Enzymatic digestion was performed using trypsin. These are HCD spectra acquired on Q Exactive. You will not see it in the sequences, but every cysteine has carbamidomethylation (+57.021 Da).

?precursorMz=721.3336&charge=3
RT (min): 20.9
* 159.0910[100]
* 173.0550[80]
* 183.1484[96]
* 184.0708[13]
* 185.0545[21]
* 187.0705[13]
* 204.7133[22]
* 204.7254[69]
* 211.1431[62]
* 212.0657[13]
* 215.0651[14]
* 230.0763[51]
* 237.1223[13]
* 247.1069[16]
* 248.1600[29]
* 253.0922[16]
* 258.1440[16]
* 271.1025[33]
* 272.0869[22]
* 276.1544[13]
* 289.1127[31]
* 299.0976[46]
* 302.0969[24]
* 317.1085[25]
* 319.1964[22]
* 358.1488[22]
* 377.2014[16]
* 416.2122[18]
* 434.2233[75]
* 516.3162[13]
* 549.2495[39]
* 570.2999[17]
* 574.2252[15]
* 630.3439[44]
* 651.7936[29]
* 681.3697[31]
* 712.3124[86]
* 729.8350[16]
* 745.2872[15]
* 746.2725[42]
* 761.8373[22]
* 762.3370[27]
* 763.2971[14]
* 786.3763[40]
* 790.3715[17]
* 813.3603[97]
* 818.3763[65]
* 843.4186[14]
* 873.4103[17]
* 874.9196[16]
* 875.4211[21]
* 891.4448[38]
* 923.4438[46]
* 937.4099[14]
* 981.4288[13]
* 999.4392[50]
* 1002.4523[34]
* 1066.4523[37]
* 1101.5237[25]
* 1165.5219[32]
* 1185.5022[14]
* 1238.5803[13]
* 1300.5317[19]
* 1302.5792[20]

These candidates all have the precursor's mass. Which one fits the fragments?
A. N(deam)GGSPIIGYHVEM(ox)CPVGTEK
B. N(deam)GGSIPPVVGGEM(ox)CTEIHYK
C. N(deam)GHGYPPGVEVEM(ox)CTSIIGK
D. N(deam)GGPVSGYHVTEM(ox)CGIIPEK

N(deam)GGSPIIGYHVEM(ox)CPVGTEK, option A.

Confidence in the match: 95%
Peak identities: 173.0550 b2; 212.0657 b3-H2O; 230.0763 b3; 258.1440 y2-H2O; 276.1544 y2; 289.1127 a4; 299.0976 b4-H2O; 317.1085 b4; 358.1488 internal-GYH; 377.2014 y3; 416.2122 y4-H2O; 434.2233 y4; 630.3439 y6; 651.7936 y11^2; 681.3697 internal-PIIGYH; 729.8350 y13-CH4SO^2; 761.8373 y13^2; 762.3370 y13^2 M+1; 786.3763 y14-CH4SO^2; 790.3715 y7; 818.3763 y14^2; 873.4103 y8-CH4SO; 874.9196 y15^2; 875.4211 y15^2 M+1; 891.4448 y16-CH4SO^2; 923.4438 y16^2; 937.4099 y8; 999.4392 b19-H2O^2; 1002.4523 y9-CH4SO; 1066.4523 y9; 1101.5237 y10-CH4SO; 1165.5219 y10; 1238.5803 y11-CH4SO; 1302.5792 y11